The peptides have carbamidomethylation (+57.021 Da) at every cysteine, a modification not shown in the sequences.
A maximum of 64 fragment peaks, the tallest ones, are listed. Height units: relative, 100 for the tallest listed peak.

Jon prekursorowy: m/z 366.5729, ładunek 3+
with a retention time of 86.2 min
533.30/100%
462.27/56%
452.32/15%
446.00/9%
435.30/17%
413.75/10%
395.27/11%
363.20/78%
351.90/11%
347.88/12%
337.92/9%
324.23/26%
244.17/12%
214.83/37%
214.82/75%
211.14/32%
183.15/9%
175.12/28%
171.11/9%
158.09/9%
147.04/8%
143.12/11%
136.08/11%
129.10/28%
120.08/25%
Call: KLPLIAVTSR
Estimated confidence: confident, 99%
Modified residues: none | Chemical formula: C50H92N14O13 | Error: +0.0 ppm | Matched intensity: 62% | Backbone bonds with an ion: 5 of 9 | Order taken from the database: K1-L4, T8-S9
Annotated peaks: 143.12 = internal AV-CO, 158.09 = y1-NH3, 171.11 = internal AV, 175.12 = y1, 183.15 = internal LP-CO, 211.14 = internal LP, 324.23 = internal LPL, 363.20 = y3, 395.27 = internal PLIA, 435.30 = b4-NH3, 452.32 = b4, 462.27 = y4, 533.30 = y5

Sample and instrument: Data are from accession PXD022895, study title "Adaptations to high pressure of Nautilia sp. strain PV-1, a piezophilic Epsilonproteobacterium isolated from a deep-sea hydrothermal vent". Species: Nautilia sp. PV-1. The study examines how hydrostatic pressure affects protein expression in a piezophilic, thermophilic, chemolithoautotrophic deep-sea vent bacterium. Cells were grown in a high-pressure continuous culture at high pressure (20 MPa) and low pressure, and in low-pressure batch culture, and compared by label-free spectral-counting proteomics with two biological and two technical replicates. Cells lysed in Laemmli buffer with sonication and urea, SDS-PAGE gel bands trypsin-digested, peptides desalted on a precolumn and separated on a 75 µm nano column; label-free spectral counting on Q Exactive HF with nanoelectrospray. Sample conditions: strain: PV-1; material: cells; genome: NZ_CP026530. The proteins underwent trypsin digestion. Mass spectrometer: Q Exactive HF.